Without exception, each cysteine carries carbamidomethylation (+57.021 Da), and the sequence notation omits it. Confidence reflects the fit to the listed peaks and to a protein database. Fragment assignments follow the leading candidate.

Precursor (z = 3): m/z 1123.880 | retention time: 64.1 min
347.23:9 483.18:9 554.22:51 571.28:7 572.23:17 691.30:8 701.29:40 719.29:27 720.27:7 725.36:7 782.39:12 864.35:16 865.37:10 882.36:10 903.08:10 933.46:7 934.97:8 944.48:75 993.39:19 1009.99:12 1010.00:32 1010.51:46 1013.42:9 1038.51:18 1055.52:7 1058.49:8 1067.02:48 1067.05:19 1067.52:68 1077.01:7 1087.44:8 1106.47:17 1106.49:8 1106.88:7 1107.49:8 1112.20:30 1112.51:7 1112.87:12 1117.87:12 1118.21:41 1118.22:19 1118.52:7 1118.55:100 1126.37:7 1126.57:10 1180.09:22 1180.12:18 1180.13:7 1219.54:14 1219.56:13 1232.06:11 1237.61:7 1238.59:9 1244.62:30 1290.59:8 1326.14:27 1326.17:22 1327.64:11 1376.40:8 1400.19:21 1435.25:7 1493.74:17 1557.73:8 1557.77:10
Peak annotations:
- y3, 347.23
- b4-H2O, 483.18
- b5-H2O, 554.22
- b5, 572.23
- a6, 691.30
- b6-H2O, 701.29
- b6, 719.29
- y12²⁺, 725.36
- y13²⁺, 782.39
- b7-H2O, 864.35
- b7, 882.36
- y16²⁺, 944.48
- b8-H2O, 993.39
- y17²⁺, 1010.00
- y17²⁺ isotope, 1010.51
- y18-NH3²⁺, 1058.49
- y18²⁺, 1067.02
- y18²⁺ isotope, 1067.52
- b9-H2O, 1106.47
- precursor-H2O³⁺, 1117.87
- precursor-NH3³⁺, 1118.21
- y20²⁺, 1180.12
- b10-H2O, 1219.56
- b20²⁺, 1232.06
- y21²⁺, 1244.62
- y22²⁺, 1326.17
Interpretation: EQQN[Deamidated]AFYEILNMPNLNEEQRN[Deamidated]GFIQSLK (prob. 25%) or EQQ[Deamidated]NAFYEILNMPNLNEEQRN[Deamidated]GFIQSLK (prob. 20%) or EQ[Deamidated]QNAFYEILNMPNLNEEQRN[Deamidated]GFIQSLK (prob. 20%) or something else (prob. 35%)

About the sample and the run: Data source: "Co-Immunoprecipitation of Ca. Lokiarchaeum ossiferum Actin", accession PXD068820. Organism: Candidatus Lokiarchaeum ossiferum. Experimental condition: material: formaldehyde-crosslinked cell lysate; treatment: IgG beads (control); extract: immunoprecipitation, on-bead digest. The digestion used trypsin. Tandem mass spectra were obtained on timsTOF HT.